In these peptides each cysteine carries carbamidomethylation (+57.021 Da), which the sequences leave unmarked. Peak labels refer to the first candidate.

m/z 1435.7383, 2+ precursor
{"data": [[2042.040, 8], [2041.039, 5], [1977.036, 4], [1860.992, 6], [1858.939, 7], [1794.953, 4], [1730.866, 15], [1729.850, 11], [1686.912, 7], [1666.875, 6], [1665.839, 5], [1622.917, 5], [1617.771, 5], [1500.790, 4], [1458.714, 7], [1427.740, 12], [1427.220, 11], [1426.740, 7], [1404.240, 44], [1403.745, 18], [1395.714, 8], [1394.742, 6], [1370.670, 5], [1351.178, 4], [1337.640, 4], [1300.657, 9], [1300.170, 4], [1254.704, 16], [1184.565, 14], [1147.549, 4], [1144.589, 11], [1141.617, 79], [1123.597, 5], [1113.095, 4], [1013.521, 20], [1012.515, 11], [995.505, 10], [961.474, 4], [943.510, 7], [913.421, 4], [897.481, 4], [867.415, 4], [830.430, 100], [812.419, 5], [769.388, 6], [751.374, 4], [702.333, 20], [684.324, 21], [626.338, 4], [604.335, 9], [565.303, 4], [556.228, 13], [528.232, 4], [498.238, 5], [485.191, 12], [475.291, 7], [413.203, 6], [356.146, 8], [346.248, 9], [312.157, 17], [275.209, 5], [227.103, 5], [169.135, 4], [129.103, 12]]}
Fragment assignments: y2 +KK at 275.209, y3 +A at 346.248, y4 +E at 475.291, y5 +E at 604.335, y7 +PE at 830.430, y8 +I at 943.510, y10 +PT at 1141.617, y11 +L at 1254.704, y13 +M[Oxidation]V at 1500.790, y15 +SV at 1686.912, y17 +GD at 1858.939, y20^2 +WKD at 1144.589, y23^2 +PVD at 1300.170, b7 at 769.388, b8 +K at 897.481, b9 +D at 1012.515, b11 +GD at 1184.565, b13 +SV at 1370.670, b16 +M[Oxidation]VL at 1729.850, b19 +PTI at 2041.039, y1-H2O at 129.103, y7-H2O at 812.419, y10-H2O at 1123.597, y15-CH4SO at 1622.917, y17-CH4SO at 1794.953, b6-H2O at 565.303, b7-H2O at 751.374, b9-NH3 at 995.505, b19-CH4SO at 1977.036, precursor-CH4SO^2 at 1403.745, precursor-H2O^2 at 1426.740, precursor-NH3^2 at 1427.220, int PE at 227.103, int PVD at 312.157, int PEE at 356.146, int TPVD at 413.203, int PEEE at 485.191, int PVDW at 498.238, int PEEEA at 556.228, int PEEEAK at 684.324, precursor-CH4SO^2 isotope at 1404.240, b16 isotope at 1730.866, b19 isotope at 2042.040
Possible sequences:
  VATPVDWKDGDSVM[Oxidation]VLPTIPEEEAKK (0.99)
Calculated monoisotopic mass: 2869.4419 Da; Error: +7.0 ppm; Explained intensity: 80%; Bonds covered: 15 of 25; Protein match: Peroxiredoxin-6 (PRDX6, P30041); Residues: 175-200; Taxon: Homo sapiens; Neutral mass: 2869.462 Da; Residues whose order the peaks leave open: V1-T3, P4-D6, G10-D11, S12-V13, M14-V15, P17-T18, P20-E21

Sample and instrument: organism=Homo sapiens. The peptides come from proteins digested with trypsin. Fragmented by HCD.